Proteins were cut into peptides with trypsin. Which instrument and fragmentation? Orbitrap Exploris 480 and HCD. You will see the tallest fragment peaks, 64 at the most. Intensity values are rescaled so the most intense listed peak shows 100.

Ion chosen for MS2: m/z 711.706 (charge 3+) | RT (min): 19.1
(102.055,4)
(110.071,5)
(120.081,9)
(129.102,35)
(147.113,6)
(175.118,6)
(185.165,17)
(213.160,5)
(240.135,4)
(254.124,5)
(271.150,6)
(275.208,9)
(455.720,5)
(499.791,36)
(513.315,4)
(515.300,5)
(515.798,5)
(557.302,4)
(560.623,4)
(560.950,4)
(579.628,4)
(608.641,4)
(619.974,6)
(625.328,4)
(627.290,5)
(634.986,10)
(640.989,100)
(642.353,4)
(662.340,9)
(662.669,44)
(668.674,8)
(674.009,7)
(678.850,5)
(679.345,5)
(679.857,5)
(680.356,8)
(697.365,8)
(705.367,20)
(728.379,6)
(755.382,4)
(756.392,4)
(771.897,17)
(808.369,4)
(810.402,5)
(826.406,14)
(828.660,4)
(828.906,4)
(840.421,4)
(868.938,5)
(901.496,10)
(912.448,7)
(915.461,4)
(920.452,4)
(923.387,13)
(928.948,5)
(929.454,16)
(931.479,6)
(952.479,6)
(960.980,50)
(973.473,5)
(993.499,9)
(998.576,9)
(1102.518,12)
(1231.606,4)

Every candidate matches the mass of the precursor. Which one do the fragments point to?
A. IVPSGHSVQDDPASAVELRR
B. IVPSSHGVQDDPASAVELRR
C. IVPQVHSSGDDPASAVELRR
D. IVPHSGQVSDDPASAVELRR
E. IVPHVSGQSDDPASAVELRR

IVPSGHSVQDDPASAVELRR, option A. The b and y ions that match come to 12 for A, 10 for B, 7 for C, 8 for D and 7 for E.

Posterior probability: 99%
Peak labels: 102.055 -> Imm-E | 110.071 -> Imm-H | 175.118 -> y1 | 185.165 -> a2 | 213.160 -> b2 | 499.791 -> y9++ | 557.302 -> y10++ | 608.641 -> y17+++ | 640.989 -> y18+++ | 674.009 -> y19+++ | 678.850 -> y12++ | 679.345 -> y12++ M+1 | 728.379 -> y13++ | 771.897 -> y14++ | 840.421 -> y15++ | 868.938 -> y16++ | 912.448 -> y17++ | 952.479 -> y18-NH3++ | 960.980 -> y18++ | 998.576 -> y9
Probably co-isolated: NRPSLEEFEKKMETHKK (3+), giving 147.113 -> y1 | 271.150 -> b2 | 275.208 -> y2 | 513.315 -> y4 | 642.353 -> y5 | 697.365 -> b6 | 826.406 -> b7 | 901.496 -> y7 | 973.473 -> b8 | 1102.518 -> b9